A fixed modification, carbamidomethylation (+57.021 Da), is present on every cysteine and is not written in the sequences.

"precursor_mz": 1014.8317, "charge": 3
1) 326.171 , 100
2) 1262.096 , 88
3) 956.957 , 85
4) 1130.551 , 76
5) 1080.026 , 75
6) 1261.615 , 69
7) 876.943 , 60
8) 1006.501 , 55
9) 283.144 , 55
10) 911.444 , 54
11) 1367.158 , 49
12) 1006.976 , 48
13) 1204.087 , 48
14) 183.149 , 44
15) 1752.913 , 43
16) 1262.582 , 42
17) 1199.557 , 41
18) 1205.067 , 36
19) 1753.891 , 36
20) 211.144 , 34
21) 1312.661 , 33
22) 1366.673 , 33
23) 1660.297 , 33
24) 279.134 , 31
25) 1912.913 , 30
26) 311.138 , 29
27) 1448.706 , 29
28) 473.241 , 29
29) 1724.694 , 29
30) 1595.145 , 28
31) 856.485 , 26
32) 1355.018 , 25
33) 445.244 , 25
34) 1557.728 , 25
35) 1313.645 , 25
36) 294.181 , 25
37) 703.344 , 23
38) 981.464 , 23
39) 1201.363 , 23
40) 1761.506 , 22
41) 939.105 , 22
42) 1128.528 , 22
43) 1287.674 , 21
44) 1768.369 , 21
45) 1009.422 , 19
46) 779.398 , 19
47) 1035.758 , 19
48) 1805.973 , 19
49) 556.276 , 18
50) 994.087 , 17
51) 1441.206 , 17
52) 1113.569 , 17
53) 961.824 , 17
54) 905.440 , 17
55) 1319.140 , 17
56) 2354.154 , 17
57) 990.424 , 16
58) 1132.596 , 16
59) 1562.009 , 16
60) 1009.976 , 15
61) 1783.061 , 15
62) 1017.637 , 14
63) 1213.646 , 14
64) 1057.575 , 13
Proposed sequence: FYPLDFTFVCPTEIIAFSDRAEEFK (confidence 0.99)
Modifications: only the fixed ones
Formula: C144H204N30O41S
Calculated mass: 3041.4521 Da
Bonds covered: 14 of 24
From protein: Peroxiredoxin-1 (PRDX1, Q06830)
Location: 43-67
Protein's organism: Homo sapiens
Measured neutral mass: 3041.473 Da
Stretches of unproven order: F1-Y2, P3-L4, F6-T7, P11-I14, S18-D19, R20-E23
Peaks accounted for: 294.181 is y2, 779.398 is y6, 981.464 is y8, 1128.528 is y9, 1199.557 is y10, 1312.661 is y11, 1752.913 is y15, 876.943 is y15++, 1912.913 is y16, 956.957 is y16++, 1006.501 is y17++, 1080.026 is y18++, 1204.087 is y20++, 1261.615 is y21++, 1366.673 is y23++, 911.444 is y23+++, 311.138 is b2, 1130.551 is b9, 1448.706 is b24++, 283.144 is a2, 183.149 is internal-PL-CO, 211.144 is internal-PL, 326.171 is internal-PLD, 473.241 is internal-PLDF

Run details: Material from Homo sapiens was analysed. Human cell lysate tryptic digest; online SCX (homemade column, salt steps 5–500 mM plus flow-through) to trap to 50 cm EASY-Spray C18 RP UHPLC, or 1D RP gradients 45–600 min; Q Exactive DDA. Sample conditions: material: cell lysate tryptic digest; method: 1D RP UHPLC-MS/MS, 600 min gradient. Fragmented by HCD.